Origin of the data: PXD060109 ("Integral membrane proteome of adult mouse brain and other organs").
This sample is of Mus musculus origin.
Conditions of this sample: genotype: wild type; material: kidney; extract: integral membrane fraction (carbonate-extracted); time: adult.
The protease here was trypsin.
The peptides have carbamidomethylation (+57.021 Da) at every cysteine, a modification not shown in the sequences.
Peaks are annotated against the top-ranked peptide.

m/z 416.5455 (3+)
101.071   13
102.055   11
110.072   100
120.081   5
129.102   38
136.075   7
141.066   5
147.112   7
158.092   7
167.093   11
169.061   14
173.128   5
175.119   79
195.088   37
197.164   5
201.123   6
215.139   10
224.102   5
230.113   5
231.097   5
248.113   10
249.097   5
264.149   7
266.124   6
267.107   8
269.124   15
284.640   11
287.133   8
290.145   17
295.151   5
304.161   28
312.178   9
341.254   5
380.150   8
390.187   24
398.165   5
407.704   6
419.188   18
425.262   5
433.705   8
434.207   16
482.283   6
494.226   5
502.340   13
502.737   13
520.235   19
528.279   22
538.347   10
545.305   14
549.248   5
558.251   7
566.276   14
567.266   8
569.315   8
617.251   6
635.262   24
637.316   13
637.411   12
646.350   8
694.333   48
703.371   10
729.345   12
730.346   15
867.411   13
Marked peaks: 175.119 is y1, 290.145 is y2, 419.188 is y3, 520.235 is y4, 635.262 is y5, 341.254 is b3, 158.092 is y1-NH3, 617.251 is y5-H2O, 101.071 is Q immonium, 102.055 is E immonium
Candidates:
* KVLSGQDTEDR (99%)
PTMs: none
Calculated mass: 1246.6153 Da
Precursor error: -0.5 ppm
Matched intensity: 22%
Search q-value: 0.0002
From protein: Vesicle transport protein SFT2B (Sft2d2, Q8VD57)
Organism: Mus musculus
Measured neutral mass: 1246.615 Da